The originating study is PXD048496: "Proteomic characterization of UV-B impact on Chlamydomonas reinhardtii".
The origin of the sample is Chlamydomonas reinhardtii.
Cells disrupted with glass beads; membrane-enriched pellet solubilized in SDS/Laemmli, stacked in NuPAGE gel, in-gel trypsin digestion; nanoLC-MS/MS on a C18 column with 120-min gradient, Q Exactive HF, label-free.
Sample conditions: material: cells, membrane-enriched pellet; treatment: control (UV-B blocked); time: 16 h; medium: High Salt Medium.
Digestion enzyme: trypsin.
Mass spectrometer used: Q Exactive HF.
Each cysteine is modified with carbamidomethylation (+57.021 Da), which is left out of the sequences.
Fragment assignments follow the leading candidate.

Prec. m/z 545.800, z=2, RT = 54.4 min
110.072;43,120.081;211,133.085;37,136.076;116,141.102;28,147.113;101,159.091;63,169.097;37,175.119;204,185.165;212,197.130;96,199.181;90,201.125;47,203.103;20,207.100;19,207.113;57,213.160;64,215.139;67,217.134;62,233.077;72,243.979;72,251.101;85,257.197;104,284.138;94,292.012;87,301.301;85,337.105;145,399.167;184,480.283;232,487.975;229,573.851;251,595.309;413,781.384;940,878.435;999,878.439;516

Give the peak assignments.
136.076 immonium Y
147.113 y(1)+
159.091 immonium W
185.165 a(2)+
197.130 int. VP
213.160 b(2)+
284.138 int. PW
399.167 int. PWD
480.283 y(4)+
595.309 y(5)+
781.384 y(6)+
878.439 y(7)+

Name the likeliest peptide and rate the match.
IVPWDGYLK
Chance of being right: 99%
Other possibilities: nothing close

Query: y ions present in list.
y1, y4, y5, y6 and y7.

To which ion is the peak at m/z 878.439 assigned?
m/z 878.439 = y(7)+; the last 7 residues (PWDGYLK), charge 1+.

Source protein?
Glycerol-3-phosphate acyltransferase (CHLRE_06g273250v5, H9CTH0), residues 374 to 382.